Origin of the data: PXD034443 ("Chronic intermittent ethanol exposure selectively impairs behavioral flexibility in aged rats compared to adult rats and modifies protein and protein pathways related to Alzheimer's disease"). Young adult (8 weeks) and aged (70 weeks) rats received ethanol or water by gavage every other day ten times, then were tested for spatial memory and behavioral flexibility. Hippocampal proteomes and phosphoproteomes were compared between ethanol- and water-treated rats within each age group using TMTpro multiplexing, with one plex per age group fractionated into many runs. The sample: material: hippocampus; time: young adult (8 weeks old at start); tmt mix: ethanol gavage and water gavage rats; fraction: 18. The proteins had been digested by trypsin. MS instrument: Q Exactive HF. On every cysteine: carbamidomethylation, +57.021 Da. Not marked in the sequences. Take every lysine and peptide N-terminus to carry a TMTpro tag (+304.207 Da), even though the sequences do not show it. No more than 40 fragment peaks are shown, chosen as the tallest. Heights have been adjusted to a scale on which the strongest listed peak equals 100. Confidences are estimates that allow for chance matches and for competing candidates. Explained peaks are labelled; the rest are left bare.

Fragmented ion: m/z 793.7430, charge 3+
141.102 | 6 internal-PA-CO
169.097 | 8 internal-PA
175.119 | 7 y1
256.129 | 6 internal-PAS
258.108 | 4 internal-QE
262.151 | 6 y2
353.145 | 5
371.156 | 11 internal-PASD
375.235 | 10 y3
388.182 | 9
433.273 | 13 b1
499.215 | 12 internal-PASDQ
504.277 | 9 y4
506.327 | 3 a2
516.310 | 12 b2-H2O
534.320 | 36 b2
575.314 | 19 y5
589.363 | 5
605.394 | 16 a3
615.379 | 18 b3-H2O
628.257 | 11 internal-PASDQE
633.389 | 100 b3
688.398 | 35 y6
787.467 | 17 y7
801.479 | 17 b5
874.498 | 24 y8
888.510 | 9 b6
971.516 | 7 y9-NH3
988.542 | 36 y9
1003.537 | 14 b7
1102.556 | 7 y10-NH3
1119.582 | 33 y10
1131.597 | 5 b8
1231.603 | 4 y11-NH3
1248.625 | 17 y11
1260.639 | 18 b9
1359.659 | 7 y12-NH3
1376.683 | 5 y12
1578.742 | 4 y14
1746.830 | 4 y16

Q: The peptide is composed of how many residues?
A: It contains 19 residues.

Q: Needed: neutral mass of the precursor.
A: The value is 2378.207 Da, the product of (m/z − 1.00728) and 3.

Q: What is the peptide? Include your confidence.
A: QTVPASDQEMNSVLAELSR
Assignment confidence: 99%

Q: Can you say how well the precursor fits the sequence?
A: Error in ppm: 0.0 (calculated m/z 793.7430).

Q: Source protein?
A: Plexin-B1 (Plxnb1, D3ZDX5), residues 2044 to 2062.